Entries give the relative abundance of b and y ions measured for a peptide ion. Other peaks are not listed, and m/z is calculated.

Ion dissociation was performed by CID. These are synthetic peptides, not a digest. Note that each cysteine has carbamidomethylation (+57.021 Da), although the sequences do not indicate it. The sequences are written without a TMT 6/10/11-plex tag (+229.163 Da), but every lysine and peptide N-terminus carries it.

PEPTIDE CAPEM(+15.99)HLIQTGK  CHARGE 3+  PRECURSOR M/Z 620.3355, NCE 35
376.276 [7] y1
433.297 [17] y2
461.238 [2] b2
486.217 [32] b6 2+
513.319 [4] y7 2+
534.345 [21] y3
542.759 [56] b7 2+
558.291 [2] b3
586.837 [13] y8 2+
599.302 [100] b8 2+
651.358 [1] y9 2+
662.403 [29] y4
663.331 [28] b9 2+
687.333 [8] b4
699.884 [1] y10 2+
713.855 [8] b10 2+
735.403 [2] y11 2+
742.365 [2] b11 2+
775.488 [29] y5
834.369 [8] b5
888.572 [4] y6
971.428 [3] b6
1084.512 [1] b7

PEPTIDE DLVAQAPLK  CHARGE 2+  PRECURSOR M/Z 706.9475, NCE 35
329.228 [1] y4 2+
345.197 [39] b1
376.276 [43] y1
428.776 [1] y6 2+
458.281 [36] b2
478.311 [2] y7 2+
489.360 [8] y2
534.853 [1] y8 2+
557.350 [56] b3
586.413 [100] y3
628.387 [40] b4
657.450 [55] y4
756.445 [57] b5
785.508 [18] y5
827.482 [73] b6
856.545 [53] y6
924.535 [4] b7
955.614 [29] y7
1037.619 [16] b8
1068.698 [23] y8

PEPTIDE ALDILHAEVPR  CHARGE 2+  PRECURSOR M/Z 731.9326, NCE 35
272.172 [8] y2
301.207 [17] b1
371.240 [17] y3
414.291 [8] b2
446.776 [75] b6 2+
482.295 [8] b7 2+
500.283 [4] y4
529.318 [100] b3
546.816 [29] b8 2+
571.320 [8] y5
596.350 [17] b9 2+
642.402 [25] b4
644.877 [17] b10 2+
708.379 [75] y6
755.486 [21] b5
821.463 [17] y7
892.545 [12] b6
934.547 [71] y8
963.582 [8] b7
1049.574 [12] y9
1092.625 [21] b8
1162.658 [17] y10
1191.693 [12] b9
1288.746 [8] b10

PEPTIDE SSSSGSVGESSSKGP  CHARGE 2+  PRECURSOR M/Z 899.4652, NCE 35
317.202 [4] b1
404.234 [6] b2
491.266 [7] b3
530.350 [10] y3
578.298 [8] b4
617.382 [13] y4
635.320 [9] b5
704.414 [17] y5
722.352 [30] b6
791.446 [43] y6
813.423 [96] b13 2+
821.420 [34] b7
841.934 [100] b14 2+
878.442 [10] b8
920.489 [6] y7
977.510 [49] y8
1007.484 [37] b9
1076.578 [17] y9
1094.516 [10] b10
1163.611 [12] y10
1181.548 [7] b11
1220.632 [13] y11
1268.580 [7] b12
1307.664 [9] y12
1394.696 [7] y13
1481.728 [8] y14
1625.838 [3] b13

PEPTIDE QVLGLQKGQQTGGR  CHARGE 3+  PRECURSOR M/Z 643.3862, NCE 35
289.162 [6] y3
358.229 [54] b1
390.210 [10] y4
457.297 [49] b2
518.268 [7] y5
530.807 [18] y8 2+
570.381 [37] b3
594.836 [11] y9 2+
613.405 [39] b7 2+
627.403 [34] b4
646.327 [3] y6
651.378 [13] y10 2+
679.889 [38] y11 2+
703.348 [34] y7
705.945 [43] b9 2+
736.431 [56] y12 2+
740.487 [22] b5
769.975 [36] b10 2+
785.965 [76] y13 2+
820.498 [25] b11 2+
849.009 [17] b12 2+
868.545 [28] b6
877.520 [100] b13 2+
1060.606 [7] y8
1188.665 [4] y9
1301.749 [1] y10
1358.770 [5] y11
1471.854 [2] y12

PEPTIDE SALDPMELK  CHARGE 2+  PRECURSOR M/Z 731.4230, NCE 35
317.202 [3] b1
376.276 [6] y1
388.239 [6] b2
489.360 [9] y2
501.323 [6] b3
616.350 [90] b4
618.402 [4] y3
749.443 [1] y4
844.444 [2] b6
846.496 [100] y5
961.523 [7] y6
973.486 [6] b7
1074.607 [3] y7
1086.570 [3] b8
1145.644 [3] y8